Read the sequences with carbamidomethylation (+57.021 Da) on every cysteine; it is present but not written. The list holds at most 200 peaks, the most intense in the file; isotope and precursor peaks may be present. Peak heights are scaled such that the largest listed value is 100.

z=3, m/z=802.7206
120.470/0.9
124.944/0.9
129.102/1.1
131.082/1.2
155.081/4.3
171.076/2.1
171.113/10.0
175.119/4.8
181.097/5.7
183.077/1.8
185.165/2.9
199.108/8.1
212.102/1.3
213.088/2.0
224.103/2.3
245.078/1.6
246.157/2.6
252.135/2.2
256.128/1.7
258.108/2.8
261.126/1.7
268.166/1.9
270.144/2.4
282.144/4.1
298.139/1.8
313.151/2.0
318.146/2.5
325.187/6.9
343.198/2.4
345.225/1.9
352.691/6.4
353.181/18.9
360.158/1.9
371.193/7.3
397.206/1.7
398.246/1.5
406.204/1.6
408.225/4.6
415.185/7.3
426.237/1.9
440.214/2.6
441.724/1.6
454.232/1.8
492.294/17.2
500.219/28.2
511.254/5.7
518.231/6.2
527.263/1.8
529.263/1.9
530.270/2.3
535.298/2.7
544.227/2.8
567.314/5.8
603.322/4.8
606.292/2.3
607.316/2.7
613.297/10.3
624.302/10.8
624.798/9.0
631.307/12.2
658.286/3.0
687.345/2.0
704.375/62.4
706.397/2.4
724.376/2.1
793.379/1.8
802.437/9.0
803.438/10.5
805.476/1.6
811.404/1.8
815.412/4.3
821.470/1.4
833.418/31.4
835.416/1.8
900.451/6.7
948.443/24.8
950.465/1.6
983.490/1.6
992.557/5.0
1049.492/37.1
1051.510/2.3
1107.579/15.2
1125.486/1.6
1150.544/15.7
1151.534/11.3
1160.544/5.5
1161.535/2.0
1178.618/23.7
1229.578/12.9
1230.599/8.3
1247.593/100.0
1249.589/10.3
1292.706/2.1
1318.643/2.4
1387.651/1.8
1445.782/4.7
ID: EAGLM(ox)LPTATSAPTTDEPDFVAR, high, 99%
Modifications: oxidation on M5
Elemental formula: C103H164N26O38S
Protein match: CLIP-associating protein isoform X1 (LOC113500354, A0A7E5W8E6)
Position in protein: 229-251
Species: Trichoplusia ni
Fragment ions: 175.119 is y1 +R, 246.157 is y2 +A, 345.225 is y3 +V, 492.294 is y4 +F, 607.316 is y5 +D, 704.375 is y6 +P, 352.691 is y6²⁺, 833.418 is y7 +E, 948.443 is y8 +D, 1049.492 is y9 +T, 1150.544 is y10 +T, 1247.593 is y11 +P, 624.302 is y11²⁺, 1318.643 is y12 +A, 258.108 is b3 +EAG, 371.193 is b4 +L, 518.231 is b5 +M(ox), 631.307 is b6 +L, 900.451 is b9 +PTA, 687.345 is y6-NH3, 815.412 is y7-H2O, 1229.578 is y11-H2O, 1387.651 is y13-H2O, 183.077 is b2-H2O, 353.181 is b4-H2O, 454.232 is b5-CH4SO, 500.219 is b5-H2O, 567.314 is b6-CH4SO, 613.297 is b6-H2O, 811.404 is b8-H2O, 983.490 is b10-H2O, 343.198 is a4, 603.322 is a6, 171.113 is internal GL, 181.097 is internal PT-H2O, 199.108 is internal PT, 213.088 is internal PD, 245.078 is internal DE, 252.135 is internal PTA-H2O, 256.128 is internal SAP, 261.126 is internal LM(ox), 270.144 is internal PTA, 318.146 is internal GLM(ox), 360.158 is internal PDF, 415.185 is internal PTTD, 529.263 is internal PTATSA, 544.227 is internal PTTDE, 624.798 is y11²⁺ M+1

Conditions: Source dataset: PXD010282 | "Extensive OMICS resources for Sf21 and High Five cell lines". The study covers Spodoptera frugiperda and Trichoplusia ni. Conditions of this sample: strain: High Five; material: cells; extract: tryptic peptides, high pH reversed-phase prefractionated; method: MaxQuant Andromeda peak list, HCD FTMS. Cleavage enzyme: trypsin. The peak lists were processed by MaxQuant, which moves fragments of known charge to their 1+ m/z.